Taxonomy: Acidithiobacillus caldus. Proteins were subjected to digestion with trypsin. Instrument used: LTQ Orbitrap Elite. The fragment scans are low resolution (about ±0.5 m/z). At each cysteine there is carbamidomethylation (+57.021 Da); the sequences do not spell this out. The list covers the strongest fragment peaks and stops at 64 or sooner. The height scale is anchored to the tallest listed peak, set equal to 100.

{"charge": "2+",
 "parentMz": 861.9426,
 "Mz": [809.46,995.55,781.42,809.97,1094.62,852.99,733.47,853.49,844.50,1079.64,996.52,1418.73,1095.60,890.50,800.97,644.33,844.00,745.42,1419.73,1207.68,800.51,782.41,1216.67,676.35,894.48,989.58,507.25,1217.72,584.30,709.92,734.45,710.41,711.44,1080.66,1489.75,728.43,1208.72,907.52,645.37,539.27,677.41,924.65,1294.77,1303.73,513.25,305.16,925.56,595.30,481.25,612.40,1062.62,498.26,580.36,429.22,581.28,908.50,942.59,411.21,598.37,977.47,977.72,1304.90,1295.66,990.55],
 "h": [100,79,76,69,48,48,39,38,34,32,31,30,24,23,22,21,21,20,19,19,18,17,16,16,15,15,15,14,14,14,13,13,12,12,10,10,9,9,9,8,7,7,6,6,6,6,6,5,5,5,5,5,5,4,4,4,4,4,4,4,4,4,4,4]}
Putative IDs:
1) LSNNSLVTIHHSDAKS, confident
Modified residues: none
Formula: C72H119N23O26
Calculated mass: 1721.8697 Da
Precursor error: +0.6 ppm
Share of listed intensity explained: 65%
Species: Acidithiobacillus caldus
Observed mass: 1721.871 Da
Explained peaks: 305.16 (y3) | 411.21 (b4-H2O) | 429.22 (b4) | 507.25 (y5) | 612.40 (b6-NH3) | 644.33 (y6) | 645.37 (y6 13C) | 709.92 (b13^2+) | 710.41 (b7-H2O) | 728.43 (b7) | 745.42 (b14^2+) | 781.42 (y7) | 782.41 (y7 13C) | 809.46 (b15^2+) | 852.99 (p-H2O^2+) | 894.48 (y8) | 924.65 (b9-H2O) | 942.59 (b9) | 977.47 (y9-H2O) | 995.55 (y9) | 996.52 (y9 13C) | 1062.62 (b10-NH3) | 1079.64 (b10) | 1080.66 (b10 13C) | 1094.62 (y10) | 1095.60 (y10 13C) | 1207.68 (y11) | 1208.72 (y11 13C) | 1216.67 (b11) | 1217.72 (b11 13C) | 1294.77 (y12) | 1295.66 (y12 13C) | 1303.73 (b12) | 1304.90 (b12 13C) | 1418.73 (b13) | 1419.73 (b13 13C) | 1489.75 (b14)